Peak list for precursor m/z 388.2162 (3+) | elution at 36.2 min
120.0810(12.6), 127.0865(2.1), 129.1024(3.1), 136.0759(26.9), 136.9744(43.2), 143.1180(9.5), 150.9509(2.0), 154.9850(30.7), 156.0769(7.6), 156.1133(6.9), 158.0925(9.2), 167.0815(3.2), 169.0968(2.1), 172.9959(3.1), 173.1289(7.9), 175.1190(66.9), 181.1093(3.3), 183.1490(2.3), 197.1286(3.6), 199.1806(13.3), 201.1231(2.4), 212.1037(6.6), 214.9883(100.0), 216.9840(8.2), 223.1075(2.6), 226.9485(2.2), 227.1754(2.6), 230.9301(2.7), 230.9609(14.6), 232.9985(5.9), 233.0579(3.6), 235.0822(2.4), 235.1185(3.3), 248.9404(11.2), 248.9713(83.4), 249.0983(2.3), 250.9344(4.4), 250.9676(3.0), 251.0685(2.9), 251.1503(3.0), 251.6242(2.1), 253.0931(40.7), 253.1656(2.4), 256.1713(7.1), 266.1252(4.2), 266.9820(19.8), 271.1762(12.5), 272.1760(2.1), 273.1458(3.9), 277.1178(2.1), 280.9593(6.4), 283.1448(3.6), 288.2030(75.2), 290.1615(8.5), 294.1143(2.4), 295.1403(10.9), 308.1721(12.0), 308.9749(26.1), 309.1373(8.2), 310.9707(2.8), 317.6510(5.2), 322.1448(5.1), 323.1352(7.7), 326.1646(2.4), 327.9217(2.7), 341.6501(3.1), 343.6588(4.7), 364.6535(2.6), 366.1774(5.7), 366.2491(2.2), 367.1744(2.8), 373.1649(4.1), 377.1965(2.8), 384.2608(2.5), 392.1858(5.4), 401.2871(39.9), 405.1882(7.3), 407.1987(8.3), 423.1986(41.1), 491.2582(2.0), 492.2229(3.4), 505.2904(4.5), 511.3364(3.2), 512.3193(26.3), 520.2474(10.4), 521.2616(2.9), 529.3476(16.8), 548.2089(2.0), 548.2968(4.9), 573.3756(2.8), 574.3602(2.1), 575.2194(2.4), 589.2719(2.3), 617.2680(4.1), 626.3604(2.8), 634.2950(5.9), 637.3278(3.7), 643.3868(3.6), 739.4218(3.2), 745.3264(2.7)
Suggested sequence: GLHDPNQLIR, confident, 99%
Modified residues: none; Formula: C50H83N17O15; Calculated mass: 1161.6255 Da; Intensity explained: 37%; Cleavages seen: 7 of 9; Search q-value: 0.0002; From protein: AP-3 complex subunit beta-1 (PTSG_10835, F2URI3); Protein positions: 127-136; Protein's organism: Salpingoeca rosetta; Observed mass: 1161.627 Da; Residues the ladder does not order: G1-H3
Annotation: 143.1180 -> a(2), 158.0925 -> y(1)-NH3, 175.1190 -> y(1), 212.1037 -> b(4)++, 251.6242 -> b(5)-H2O++, 271.1762 -> y(2)-NH3, 288.2030 -> y(2), 290.1615 -> b(3)-H2O, 308.1721 -> b(3), 309.1373 -> b(6)-NH3++, 317.6510 -> b(6)++, 366.1774 -> int LHD, 373.1649 -> b(7)-NH3++, 384.2608 -> y(3)-NH3, 401.2871 -> y(3), 405.1882 -> b(4)-H2O, 423.1986 -> b(4), 511.3364 -> y(4)-H2O, 512.3193 -> y(4)-NH3, 520.2474 -> b(5), 529.3476 -> y(4), 617.2680 -> b(6)-NH3, 626.3604 -> y(5)-NH3, 634.2950 -> b(6), 643.3868 -> y(5), 745.3264 -> b(7)-NH3

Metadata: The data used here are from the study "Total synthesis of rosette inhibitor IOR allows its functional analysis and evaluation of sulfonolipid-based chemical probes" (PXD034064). Protease: trypsin.